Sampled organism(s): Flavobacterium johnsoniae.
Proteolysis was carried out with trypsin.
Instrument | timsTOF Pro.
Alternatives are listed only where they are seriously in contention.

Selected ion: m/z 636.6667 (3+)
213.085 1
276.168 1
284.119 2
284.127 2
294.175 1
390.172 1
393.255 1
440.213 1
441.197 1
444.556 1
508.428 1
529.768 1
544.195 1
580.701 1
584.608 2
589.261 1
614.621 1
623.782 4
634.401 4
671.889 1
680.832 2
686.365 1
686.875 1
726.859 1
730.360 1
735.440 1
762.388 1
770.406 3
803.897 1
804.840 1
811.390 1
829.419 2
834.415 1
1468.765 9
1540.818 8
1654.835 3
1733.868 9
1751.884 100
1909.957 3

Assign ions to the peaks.
PD internal = 213.085; y2-H2O = 276.168; PDA internal = 284.127; y3 = 393.255; b5 = 440.213; y6 = 634.401; y12(2+) = 686.365; y7 = 735.440; y14(2+) = 770.406; y13 = 1468.765; y15 = 1654.835; y16-H2O = 1733.868; y16 = 1751.884

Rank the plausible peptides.
GVPDAPSHFQHTAGLVFK
Conf.: 0.99